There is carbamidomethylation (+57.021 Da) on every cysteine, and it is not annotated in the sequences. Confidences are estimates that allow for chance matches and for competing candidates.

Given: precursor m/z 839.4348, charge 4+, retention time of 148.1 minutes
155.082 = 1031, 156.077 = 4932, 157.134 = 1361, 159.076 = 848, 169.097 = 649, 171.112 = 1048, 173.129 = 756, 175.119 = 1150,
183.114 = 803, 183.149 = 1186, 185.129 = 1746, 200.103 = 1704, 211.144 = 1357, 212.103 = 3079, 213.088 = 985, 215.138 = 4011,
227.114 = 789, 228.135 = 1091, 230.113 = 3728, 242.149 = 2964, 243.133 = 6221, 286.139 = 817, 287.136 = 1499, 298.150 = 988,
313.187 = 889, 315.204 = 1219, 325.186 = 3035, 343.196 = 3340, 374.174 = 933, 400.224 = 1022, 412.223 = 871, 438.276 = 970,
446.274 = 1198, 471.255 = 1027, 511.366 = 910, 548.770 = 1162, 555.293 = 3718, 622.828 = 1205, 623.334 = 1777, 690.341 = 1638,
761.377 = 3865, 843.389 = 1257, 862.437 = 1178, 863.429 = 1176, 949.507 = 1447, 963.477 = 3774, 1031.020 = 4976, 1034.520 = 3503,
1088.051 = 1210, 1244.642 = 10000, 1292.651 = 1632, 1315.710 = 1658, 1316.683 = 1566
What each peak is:
- 175.12: y1
- 446.27: y4
- 690.34: y6
- 761.38: y7
- 862.44: y8
- 963.48: y9
- 1034.52: y10
- 1244.64: y12
- 622.83: y12++
- 243.13: b2
- 374.17: b3
- 843.39: b8
- 215.14: a2
- 286.14: internal LGD
- 287.14: internal SAQ
- 313.19: internal AQL
- 623.33: y12++ M+1
Best match: IEMPDISGLSAQLGDLSAQLAPLATTAEDLSAR
Probability: 0.90
PTMs: none
Formula: C143H240N38O52S
Theoretical neutral mass: 3353.7025 Da
Matched intensity: 42%
Species: Ruegeria pomeroyi
Observed mass: 3353.710 Da

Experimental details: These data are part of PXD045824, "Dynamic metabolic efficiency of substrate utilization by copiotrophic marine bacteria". Organisms in this study: Alteromonas macleodii and Ruegeria pomeroyi DSS-3. Sample details: strain: DSS-3; material: cells; medium: acetate. The protein sample was treated with trypsin for digestion. Source instrument: Orbitrap Fusion.